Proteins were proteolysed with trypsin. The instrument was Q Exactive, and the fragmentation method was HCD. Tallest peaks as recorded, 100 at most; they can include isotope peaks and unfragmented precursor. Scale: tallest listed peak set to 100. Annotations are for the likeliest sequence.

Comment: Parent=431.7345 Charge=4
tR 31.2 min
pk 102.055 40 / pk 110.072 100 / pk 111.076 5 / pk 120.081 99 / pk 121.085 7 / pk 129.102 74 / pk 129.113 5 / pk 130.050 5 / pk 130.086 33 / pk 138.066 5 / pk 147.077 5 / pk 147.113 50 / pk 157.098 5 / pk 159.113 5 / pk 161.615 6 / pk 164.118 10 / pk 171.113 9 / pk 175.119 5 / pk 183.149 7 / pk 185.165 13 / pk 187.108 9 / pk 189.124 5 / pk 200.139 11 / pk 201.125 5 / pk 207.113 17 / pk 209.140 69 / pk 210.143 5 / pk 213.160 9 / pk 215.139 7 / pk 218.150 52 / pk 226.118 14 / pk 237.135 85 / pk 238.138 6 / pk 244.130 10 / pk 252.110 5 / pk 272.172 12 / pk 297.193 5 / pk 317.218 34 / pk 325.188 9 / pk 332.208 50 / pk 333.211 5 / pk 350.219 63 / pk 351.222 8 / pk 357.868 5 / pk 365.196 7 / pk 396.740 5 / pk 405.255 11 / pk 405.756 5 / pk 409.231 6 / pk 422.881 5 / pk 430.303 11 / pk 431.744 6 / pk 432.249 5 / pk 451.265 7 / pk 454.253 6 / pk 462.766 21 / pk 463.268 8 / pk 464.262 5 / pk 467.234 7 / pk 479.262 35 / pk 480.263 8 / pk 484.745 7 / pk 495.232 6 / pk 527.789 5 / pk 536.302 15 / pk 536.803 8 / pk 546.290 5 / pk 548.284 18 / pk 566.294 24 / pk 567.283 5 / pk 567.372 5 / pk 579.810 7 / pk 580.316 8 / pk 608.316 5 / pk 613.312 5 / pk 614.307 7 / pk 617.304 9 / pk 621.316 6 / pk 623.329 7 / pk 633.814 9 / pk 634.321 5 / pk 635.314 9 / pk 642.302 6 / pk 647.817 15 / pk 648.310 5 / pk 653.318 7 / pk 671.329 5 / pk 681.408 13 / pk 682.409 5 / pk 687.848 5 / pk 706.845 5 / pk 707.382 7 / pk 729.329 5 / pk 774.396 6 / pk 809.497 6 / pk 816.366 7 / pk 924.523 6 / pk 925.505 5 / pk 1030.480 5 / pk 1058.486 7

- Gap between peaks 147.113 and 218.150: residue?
  Gap of 71.037 observed, consistent with residue mass 71.037 for alanine (A).

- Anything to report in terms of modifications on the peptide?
  The answer is no.

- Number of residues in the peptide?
  The peptide is 15 residues long.

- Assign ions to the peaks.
  147.11 (y1 +K) | 218.15 (y2 +A) | 317.22 (y3 +V) | 159.11 (y3(2+)) | 567.37 (y5 +HI) | 681.41 (y6 +N) | 809.50 (y7 +K) | 405.26 (y7(2+)) | 924.52 (y8 +D) | 462.77 (y8(2+)) | 536.30 (y9(2+) +F) | 357.87 (y9(3+)) | 579.81 (y10(2+) +S) | 623.33 (y11(2+) +S) | 687.85 (y12(2+) +E) | 237.14 (b2 +HV) | 350.22 (b3 +I) | 479.26 (b4 +E) | 566.29 (b5 +S) | 653.32 (b6 +S) | 647.82 (b11(2+)) | 129.10 (y1-18) | 130.09 (y1-17) | 200.14 (y2-18) | 201.13 (y2-17) | 396.74 (y7-17(2+)) | 454.25 (y8-17(2+)) | 527.79 (y9-17(2+)) | 332.21 (b3-18) | 548.28 (b5-18) | 635.31 (b6-18) | 209.14 (a2) | 451.27 (a4) | 171.11 (int VA) | 185.17 (int VI-28) | 213.16 (int VI) | 244.13 (int DK) | 252.11 (int NH) | 365.20 (int NHI) | 464.26 (int NHIV) | 495.23 (int DKNH) | 102.06 (imm(E)) | 110.07 (imm(H)) | 120.08 (imm(F)) | 111.08 (imm(H) isotope) | 121.09 (imm(F) isotope) | 210.14 (a2 isotope) | 238.14 (b2 isotope) | 333.21 (b3-18 isotope) | 351.22 (b3 isotope) | 405.76 (y7(2+) isotope) | 463.27 (y8(2+) isotope) | 480.26 (b4 isotope) | 536.80 (y9(2+) isotope) | 580.32 (y10(2+) isotope) | 682.41 (y6 isotope)

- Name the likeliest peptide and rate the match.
  HVIESSFDKNHIVAK
ID confidence: 0.99

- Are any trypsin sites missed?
  Missed cleavages: 1; C-terminal to K9.

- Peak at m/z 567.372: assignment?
  The ion observed at m/z 567.372 is y5. It represents the last 5 residues (HIVAK), charge 1+.

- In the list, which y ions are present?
  y1, y2, y3, y5, y6, y7, y8, y9, y10, y11 and y12.

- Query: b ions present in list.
  b2, b3, b4, b5, b6 and b11.